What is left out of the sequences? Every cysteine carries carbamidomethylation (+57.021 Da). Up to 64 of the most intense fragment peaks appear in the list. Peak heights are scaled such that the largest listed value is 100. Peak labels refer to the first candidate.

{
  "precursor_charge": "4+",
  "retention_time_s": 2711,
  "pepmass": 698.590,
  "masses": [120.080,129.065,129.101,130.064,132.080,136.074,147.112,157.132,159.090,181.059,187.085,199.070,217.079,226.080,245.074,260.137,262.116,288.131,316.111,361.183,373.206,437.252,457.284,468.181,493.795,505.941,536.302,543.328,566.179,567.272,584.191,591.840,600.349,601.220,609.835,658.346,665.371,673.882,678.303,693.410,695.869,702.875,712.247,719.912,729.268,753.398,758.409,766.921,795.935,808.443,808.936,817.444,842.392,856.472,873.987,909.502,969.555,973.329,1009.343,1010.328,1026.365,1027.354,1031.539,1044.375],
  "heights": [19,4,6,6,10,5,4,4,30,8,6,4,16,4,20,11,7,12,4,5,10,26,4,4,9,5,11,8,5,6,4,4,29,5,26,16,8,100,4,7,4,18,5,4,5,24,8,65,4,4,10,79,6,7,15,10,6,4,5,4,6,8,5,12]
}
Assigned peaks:
- imm. F, 120.080
- imm. Y, 136.074
- imm. W, 159.090
- a2, 217.079
- b2, 245.074
- internal DEA, 316.111
- b6-NH3, 584.191
- y10-H2O 2+, 591.840
- b6, 601.220
- y11-H2O 2+, 665.371
- y6-H2O, 693.410
- b7-NH3, 712.247
- b7, 729.268
- y12-H2O 2+, 758.409
- y13-H2O 2+, 808.936
- y7-H2O, 856.472
- y8-H2O, 969.555
- b10-H2O, 1026.365
- b10-NH3, 1027.354
- b10, 1044.375
Putative peptide: DEGGNQQDEAITWFNVIYPRTQLP
Certainty: 60%
Other possibilities: none of these, probability 40%
Precursor neutral mass: 2790.331 Da

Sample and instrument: Sample organism: Homo sapiens. Precursors were fragmented using HCD.